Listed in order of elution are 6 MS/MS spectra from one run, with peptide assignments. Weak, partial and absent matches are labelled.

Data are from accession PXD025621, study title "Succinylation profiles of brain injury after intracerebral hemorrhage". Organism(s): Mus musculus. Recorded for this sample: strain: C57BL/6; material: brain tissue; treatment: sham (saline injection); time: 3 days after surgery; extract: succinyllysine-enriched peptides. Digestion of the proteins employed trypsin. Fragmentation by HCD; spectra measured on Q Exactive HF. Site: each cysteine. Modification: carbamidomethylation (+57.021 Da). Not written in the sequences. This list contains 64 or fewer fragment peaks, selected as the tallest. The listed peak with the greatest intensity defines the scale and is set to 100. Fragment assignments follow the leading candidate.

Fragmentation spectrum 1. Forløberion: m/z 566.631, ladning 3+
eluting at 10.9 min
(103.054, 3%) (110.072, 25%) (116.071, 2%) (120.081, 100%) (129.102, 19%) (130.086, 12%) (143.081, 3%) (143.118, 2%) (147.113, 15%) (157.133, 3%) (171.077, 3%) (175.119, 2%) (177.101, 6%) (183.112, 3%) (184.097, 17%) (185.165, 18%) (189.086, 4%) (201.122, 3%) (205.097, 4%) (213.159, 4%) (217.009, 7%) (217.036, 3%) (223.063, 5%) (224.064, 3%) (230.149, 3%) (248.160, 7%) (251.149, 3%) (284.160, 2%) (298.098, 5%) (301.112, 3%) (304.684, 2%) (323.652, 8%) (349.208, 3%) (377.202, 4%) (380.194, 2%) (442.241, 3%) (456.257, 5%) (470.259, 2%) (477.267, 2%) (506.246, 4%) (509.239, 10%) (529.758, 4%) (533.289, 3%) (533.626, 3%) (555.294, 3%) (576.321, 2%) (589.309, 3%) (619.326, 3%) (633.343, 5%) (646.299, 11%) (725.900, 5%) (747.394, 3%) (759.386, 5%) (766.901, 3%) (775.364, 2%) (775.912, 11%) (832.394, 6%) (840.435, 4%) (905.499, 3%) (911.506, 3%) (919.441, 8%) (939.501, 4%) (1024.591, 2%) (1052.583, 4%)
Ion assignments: 147.113 -> y1 +K, 248.160 -> y2 +T, 349.208 -> y3 +T, 509.239 -> y4 +C, 646.299 -> y5 +H, 323.652 -> y5++, 759.386 -> y6 +L, 380.194 -> y6++, 555.294 -> y10++, 633.343 -> y11++ +R, 747.394 -> y12++ +K(succ), 775.912 -> y13++ +G, 205.097 -> b2 +FG, 589.309 -> b4 +K(succ)R, 840.435 -> b7 +PPG, 939.501 -> b8 +V, 470.259 -> b8++, 1052.583 -> b9 +L, 129.102 -> y1-H2O, 130.086 -> y1-NH3, 230.149 -> y2-H2O, 116.071 -> y2-NH3++, 766.901 -> y13-H2O++, 177.101 -> a2, 911.506 -> a8, 1024.591 -> a9, 185.165 -> VL-CO internal, 213.159 -> VL internal, 251.149 -> LH internal, 298.098 -> HC internal, 442.241 -> GK(succ)R internal, 110.072 -> immonium H, 120.081 -> immonium F
Best candidate: FGK(succ)RPPGVLHCTTK
Confidence: 90%
Lower-ranked matches: none
Intensity explained: 72%
Protein: 2',3'-cyclic-nucleotide 3'-phosphodiesterase (Cnp, P16330)
Precursor neutral mass: 1696.871 Da
Peptide ends: one end was not made by the enzyme

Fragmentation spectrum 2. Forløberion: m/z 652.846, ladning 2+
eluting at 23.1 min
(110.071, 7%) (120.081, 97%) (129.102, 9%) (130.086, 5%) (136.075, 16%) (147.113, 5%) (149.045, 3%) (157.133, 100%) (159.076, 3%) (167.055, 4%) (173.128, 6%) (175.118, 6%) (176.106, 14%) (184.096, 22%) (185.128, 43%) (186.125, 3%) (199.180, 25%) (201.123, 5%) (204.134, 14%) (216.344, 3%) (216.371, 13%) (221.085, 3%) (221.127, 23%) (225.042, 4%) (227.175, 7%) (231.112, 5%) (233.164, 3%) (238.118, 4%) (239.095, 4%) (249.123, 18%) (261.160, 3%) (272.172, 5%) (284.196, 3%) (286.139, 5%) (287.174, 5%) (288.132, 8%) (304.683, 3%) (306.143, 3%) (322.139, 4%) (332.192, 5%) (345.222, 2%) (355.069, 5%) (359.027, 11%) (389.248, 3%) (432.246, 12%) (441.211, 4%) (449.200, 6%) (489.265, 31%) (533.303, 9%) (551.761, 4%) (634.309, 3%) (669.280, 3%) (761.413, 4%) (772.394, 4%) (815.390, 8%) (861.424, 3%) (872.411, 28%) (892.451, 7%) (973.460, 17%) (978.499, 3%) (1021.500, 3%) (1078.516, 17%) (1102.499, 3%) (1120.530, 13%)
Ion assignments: 175.118 -> y1 +R, 345.222 -> y3 +GL, 533.303 -> y5 +TS, 761.413 -> y6 +K(succ), 892.451 -> y7 +M, 1021.500 -> y8 +E, 1078.516 -> y9 +G, 227.175 -> b2 +IL, 284.196 -> b3 +G, 772.394 -> b6 +EMK(succ), 199.180 -> a2
Best candidate: ILGEMK(succ)TSGLR
Confidence: 40%
Lower-ranked matches: none
Precursor neutral mass: 1303.677 Da

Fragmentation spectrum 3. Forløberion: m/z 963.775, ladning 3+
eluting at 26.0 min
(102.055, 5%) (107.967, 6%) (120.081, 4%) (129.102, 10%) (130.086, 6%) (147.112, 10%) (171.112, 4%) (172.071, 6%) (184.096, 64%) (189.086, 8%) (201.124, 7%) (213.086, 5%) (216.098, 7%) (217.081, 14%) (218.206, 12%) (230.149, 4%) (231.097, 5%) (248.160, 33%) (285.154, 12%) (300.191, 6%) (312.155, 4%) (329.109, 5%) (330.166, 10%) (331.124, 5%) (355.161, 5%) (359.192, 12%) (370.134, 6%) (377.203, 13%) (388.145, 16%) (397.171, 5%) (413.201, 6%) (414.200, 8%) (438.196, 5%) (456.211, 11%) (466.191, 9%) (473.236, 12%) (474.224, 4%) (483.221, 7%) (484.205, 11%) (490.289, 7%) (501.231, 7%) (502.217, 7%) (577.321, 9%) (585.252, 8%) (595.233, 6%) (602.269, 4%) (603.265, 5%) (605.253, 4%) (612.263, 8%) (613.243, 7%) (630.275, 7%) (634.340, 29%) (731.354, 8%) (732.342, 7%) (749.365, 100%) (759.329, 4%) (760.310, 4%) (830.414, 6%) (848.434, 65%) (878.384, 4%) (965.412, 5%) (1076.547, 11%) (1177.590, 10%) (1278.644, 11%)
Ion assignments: 147.112 -> y1 +K, 248.160 -> y2 +T, 377.203 -> y3 +E, 490.289 -> y4 +L, 577.321 -> y5 +S, 634.340 -> y6 +G, 749.365 -> y7 +N(deam), 848.434 -> y8 +V, 1076.547 -> y9 +K(succ), 1177.590 -> y10 +T, 1278.644 -> y11 +T, 217.081 -> b2 +SE, 331.124 -> b3 +N, 388.145 -> b4 +G, 501.231 -> b5 +L, 630.275 -> b6 +E, 878.384 -> b8 +FT, 965.412 -> b9 +S, 129.102 -> y1-H2O, 130.086 -> y1-NH3, 230.149 -> y2-H2O, 359.192 -> y3-H2O, 731.354 -> y7-H2O, 732.342 -> y7-NH3, 830.414 -> y8-H2O, 370.134 -> b4-H2O, 483.221 -> b5-H2O, 484.205 -> b5-NH3, 612.263 -> b6-H2O, 613.243 -> b6-NH3, 759.329 -> b7-H2O, 760.310 -> b7-NH3, 189.086 -> a2, 473.236 -> a5, 171.112 -> GL internal, 172.071 -> NG internal, 201.124 -> SL internal, 213.086 -> TE-H2O internal, 216.098 -> NT internal, 231.097 -> TE internal, 285.154 -> NGL internal, 312.155 -> TK(succ)-H2O internal, 330.166 -> TK(succ) internal, 414.200 -> ENGL internal, 102.055 -> immonium E, 120.081 -> immonium F
Best candidate: SENGLEFTSSGSANTETTK(succ)VN(deam)GSLETK
Confidence: 90%
Lower-ranked matches: none
Intensity explained: 76%
Protein: Non-selective voltage-gated ion channel VDAC1 (Vdac1, Q60932)
Precursor neutral mass: 2888.303 Da

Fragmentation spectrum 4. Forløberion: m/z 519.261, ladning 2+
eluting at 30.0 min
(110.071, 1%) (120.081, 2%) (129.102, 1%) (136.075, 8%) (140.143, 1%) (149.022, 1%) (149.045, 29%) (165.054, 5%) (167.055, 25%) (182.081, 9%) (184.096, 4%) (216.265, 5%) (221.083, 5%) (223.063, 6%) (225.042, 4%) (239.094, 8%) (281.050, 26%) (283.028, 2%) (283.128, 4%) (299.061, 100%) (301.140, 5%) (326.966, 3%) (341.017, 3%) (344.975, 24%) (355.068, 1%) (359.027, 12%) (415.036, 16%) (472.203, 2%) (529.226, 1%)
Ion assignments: 182.081 -> y1 +Y, 283.128 -> y2 +T, 472.203 -> b3 +NEK(succ), 529.226 -> b4 +G, 136.075 -> immonium Y
Best candidate: NEK(succ)GLLTY
Confidence: 40%
Lower-ranked matches: none
Precursor neutral mass: 1036.507 Da

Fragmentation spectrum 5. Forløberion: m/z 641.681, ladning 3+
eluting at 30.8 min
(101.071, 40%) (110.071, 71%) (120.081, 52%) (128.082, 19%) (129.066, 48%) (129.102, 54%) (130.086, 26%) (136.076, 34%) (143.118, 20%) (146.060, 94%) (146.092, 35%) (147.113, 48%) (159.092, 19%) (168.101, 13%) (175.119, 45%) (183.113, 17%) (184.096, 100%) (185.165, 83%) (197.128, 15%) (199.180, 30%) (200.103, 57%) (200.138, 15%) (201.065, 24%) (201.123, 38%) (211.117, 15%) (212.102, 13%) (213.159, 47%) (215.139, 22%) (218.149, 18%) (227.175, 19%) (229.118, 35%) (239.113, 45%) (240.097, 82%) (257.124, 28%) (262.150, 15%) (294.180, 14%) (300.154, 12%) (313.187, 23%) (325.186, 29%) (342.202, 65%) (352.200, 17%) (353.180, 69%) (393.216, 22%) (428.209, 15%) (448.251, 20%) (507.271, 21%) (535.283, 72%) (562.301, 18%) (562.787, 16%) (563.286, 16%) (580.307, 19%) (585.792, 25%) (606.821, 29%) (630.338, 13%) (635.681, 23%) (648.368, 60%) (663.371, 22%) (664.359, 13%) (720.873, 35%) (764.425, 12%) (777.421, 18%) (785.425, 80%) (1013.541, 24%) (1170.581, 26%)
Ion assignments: 175.119 -> y1 +R, 262.150 -> y2 +S, 448.251 -> y4 +SV, 535.283 -> y5 +S, 648.368 -> y6 +L, 785.425 -> y7 +H, 393.216 -> y7++, 1013.541 -> y8 +K(succ), 507.271 -> y8++, 606.821 -> y10++ +AQ, 720.873 -> y12++ +DL, 777.421 -> y13++ +L, 257.124 -> b2 +QQ, 562.301 -> y9-H2O++, 562.787 -> y9-NH3++, 239.113 -> b2-H2O, 240.097 -> b2-NH3, 352.200 -> b3-H2O, 353.180 -> b3-NH3, 580.307 -> b5-H2O, 764.425 -> b7-H2O, 101.071 -> a1, 635.681 -> precursor-H2O+++, 183.113 -> LS-H2O internal, 199.180 -> LL-CO internal, 200.103 -> AQ internal, 201.123 -> LS internal, 227.175 -> LL internal, 229.118 -> LD internal, 300.154 -> DLA internal, 313.187 -> LAQ internal, 342.202 -> LLD internal, 110.071 -> immonium H, 563.286 -> y9-NH3++ 13C
Best candidate: QQLLDLAQK(succ)HLSSVSR
Confidence: 90%
Lower-ranked matches: none
Intensity explained: 55%
Protein: Cytochrome b-c1 complex subunit 1, mitochondrial (Uqcrc1, Q9CZ13)
Precursor neutral mass: 1922.021 Da
Peptide ends: one end was not made by the enzyme

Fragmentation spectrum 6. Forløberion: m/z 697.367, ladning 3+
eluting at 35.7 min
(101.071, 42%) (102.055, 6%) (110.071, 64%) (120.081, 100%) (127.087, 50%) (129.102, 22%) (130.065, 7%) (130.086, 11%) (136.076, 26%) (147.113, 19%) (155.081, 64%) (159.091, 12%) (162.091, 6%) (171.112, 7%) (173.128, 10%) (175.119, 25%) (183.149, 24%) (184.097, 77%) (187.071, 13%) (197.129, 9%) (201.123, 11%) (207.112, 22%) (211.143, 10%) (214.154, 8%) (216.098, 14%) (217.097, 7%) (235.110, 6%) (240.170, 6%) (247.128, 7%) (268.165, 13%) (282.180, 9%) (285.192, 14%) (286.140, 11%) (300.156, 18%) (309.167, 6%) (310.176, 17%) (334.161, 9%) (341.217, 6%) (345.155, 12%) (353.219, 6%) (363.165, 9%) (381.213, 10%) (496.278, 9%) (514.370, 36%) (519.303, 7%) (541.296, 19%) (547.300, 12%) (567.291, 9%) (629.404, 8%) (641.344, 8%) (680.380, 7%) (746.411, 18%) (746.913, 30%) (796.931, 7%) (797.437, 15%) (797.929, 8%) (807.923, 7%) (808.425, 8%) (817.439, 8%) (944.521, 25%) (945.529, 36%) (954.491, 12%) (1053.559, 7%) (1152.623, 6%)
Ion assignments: 147.113 -> y1 +K, 310.176 -> y2 +Y, 381.213 -> y3 +A, 567.291 -> y4 +W, 680.380 -> y5 +L, 817.439 -> y6 +H, 954.491 -> y7 +H, 1053.559 -> y8 +V, 1152.623 -> y9 +V, 807.923 -> y13++, 235.110 -> b2 +FS, 363.165 -> b3 +Q, 129.102 -> y1-H2O, 130.086 -> y1-NH3, 217.097 -> b2-H2O, 345.155 -> b3-H2O, 207.112 -> a2, 300.156 -> IGE internal, 101.071 -> immonium Q, 102.055 -> immonium E, 110.071 -> immonium H, 120.081 -> immonium F, 136.076 -> immonium Y, 159.091 -> immonium W, 808.425 -> y13++ 13C
Best candidate: FSQIGELYVVHHLWAYK
Confidence: 99%
Lower-ranked matches: none
Intensity explained: 41%
Protein: Protein NipSnap homolog 1 (Nipsnap1, O55125)
Precursor neutral mass: 2089.079 Da
Peptide ends: one end was not made by the enzyme